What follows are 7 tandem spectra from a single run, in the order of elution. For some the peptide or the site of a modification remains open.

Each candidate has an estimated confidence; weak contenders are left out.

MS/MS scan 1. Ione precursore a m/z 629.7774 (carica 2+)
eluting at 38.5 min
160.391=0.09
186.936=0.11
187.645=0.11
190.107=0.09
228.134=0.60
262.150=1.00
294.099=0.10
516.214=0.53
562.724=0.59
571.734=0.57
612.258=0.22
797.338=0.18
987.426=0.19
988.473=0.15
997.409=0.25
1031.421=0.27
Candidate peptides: no peptide assigned
Neutral mass: 1257.540 Da

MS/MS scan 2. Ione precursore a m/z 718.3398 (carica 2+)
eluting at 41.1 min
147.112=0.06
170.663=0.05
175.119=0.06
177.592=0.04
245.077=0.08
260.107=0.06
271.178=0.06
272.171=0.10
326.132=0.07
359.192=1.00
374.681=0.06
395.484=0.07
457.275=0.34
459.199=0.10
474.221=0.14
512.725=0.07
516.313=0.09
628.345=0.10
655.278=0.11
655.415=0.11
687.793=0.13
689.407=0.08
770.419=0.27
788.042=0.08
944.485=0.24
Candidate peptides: unidentified
Neutral mass: 1434.665 Da

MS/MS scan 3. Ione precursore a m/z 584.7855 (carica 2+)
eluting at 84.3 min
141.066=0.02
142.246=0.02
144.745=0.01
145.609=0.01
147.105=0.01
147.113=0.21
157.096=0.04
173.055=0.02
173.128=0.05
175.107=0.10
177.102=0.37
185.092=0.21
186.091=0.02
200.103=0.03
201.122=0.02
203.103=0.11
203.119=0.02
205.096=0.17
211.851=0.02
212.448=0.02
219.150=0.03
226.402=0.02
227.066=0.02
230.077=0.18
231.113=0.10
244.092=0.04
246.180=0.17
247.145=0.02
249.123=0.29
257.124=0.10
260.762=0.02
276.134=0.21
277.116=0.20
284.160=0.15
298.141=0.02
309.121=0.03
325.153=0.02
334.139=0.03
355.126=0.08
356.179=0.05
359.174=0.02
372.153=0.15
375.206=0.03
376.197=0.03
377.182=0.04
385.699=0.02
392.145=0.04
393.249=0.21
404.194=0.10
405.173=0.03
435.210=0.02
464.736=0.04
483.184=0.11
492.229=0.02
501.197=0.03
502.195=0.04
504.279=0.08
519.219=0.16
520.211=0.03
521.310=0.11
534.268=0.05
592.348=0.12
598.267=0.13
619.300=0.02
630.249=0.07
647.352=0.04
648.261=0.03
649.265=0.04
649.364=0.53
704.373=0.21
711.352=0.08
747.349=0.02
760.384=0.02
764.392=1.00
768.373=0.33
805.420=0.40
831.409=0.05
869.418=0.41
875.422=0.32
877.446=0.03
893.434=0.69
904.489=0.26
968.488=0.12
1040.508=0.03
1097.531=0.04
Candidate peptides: no peptide assigned
Neutral mass: 1167.556 Da

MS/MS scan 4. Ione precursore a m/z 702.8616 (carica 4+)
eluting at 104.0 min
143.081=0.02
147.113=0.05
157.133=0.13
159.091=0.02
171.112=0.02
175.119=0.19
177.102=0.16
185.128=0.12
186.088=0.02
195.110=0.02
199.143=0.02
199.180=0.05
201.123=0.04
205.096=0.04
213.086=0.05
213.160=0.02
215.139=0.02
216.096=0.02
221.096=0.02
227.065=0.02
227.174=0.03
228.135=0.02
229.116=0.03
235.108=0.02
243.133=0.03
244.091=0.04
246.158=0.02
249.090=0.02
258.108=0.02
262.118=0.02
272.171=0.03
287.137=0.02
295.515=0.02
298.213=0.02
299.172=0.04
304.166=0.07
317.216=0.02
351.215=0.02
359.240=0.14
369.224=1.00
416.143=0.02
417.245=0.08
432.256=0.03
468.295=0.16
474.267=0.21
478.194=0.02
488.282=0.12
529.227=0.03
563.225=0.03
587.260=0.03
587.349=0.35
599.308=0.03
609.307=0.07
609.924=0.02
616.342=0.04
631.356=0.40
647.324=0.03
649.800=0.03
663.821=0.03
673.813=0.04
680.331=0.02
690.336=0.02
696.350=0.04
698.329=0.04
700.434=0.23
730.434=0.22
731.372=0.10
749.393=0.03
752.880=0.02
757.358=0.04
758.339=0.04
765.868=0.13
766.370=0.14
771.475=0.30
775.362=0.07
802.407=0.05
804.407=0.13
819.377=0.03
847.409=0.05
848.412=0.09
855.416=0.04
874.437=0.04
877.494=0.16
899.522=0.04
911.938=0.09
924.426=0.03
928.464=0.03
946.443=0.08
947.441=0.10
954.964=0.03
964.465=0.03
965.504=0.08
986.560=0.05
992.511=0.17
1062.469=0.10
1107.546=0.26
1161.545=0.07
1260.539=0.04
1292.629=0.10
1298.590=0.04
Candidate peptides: no peptide assigned
Neutral mass: 2807.417 Da

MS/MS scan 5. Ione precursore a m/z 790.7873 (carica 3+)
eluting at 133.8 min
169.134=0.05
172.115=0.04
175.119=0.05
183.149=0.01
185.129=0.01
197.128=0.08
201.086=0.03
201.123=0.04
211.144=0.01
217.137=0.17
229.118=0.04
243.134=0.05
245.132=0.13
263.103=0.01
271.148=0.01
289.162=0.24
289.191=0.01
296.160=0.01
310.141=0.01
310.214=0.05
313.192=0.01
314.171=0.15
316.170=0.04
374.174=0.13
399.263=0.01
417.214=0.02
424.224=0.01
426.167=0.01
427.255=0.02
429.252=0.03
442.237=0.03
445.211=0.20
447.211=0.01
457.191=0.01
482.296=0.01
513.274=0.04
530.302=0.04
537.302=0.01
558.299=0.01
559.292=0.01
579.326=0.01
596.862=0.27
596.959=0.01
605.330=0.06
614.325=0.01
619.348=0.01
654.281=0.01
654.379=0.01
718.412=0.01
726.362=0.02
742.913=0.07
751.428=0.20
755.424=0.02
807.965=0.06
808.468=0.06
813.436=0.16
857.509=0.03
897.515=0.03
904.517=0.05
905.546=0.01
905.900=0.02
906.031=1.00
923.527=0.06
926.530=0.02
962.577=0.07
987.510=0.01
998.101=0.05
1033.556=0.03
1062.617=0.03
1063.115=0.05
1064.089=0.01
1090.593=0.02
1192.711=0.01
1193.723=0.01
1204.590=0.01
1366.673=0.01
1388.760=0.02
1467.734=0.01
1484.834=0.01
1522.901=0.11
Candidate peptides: none found
Neutral mass: 2369.340 Da

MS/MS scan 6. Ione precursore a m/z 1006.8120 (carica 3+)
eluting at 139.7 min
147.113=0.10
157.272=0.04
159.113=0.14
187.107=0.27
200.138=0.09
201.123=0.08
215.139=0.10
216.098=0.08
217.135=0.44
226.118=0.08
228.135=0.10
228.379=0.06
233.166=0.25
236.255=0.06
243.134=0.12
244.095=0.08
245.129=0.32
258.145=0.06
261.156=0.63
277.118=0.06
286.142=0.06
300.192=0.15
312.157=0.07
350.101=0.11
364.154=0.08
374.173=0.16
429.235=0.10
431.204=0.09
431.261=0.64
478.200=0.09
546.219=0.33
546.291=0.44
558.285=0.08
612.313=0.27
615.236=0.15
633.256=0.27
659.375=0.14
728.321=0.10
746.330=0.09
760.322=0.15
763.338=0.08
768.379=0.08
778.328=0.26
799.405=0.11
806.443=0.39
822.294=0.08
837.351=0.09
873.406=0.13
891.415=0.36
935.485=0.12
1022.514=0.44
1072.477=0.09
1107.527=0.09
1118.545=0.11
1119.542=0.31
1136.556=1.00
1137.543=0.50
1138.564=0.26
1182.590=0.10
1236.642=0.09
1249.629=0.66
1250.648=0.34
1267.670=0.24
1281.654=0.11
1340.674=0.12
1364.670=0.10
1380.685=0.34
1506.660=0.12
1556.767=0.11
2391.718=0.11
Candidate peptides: unidentified
Neutral mass: 3017.414 Da

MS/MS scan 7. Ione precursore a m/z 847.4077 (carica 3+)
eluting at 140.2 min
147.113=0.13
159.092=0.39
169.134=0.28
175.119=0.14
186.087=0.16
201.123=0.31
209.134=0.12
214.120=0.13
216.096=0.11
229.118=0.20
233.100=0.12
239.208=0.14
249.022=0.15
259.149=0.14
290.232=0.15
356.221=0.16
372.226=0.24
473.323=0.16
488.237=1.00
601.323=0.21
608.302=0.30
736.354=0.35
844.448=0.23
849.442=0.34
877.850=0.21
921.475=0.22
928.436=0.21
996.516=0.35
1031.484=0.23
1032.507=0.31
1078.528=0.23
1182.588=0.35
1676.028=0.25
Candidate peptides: not identified
Neutral mass: 2539.201 Da

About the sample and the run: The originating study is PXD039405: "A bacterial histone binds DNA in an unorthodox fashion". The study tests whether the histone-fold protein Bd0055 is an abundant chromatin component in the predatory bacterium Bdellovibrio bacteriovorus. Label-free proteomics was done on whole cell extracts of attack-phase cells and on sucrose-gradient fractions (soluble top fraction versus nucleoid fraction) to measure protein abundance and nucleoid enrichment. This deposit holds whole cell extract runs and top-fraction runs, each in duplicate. The sample: organism: Bdellovibrio bacteriovorus; material: cells; extract: whole cell extract; method: Q Exactive, HCD, 120 min gradient. The protein sample was treated with trypsin for digestion. The spectra were recorded with HCD fragmentation.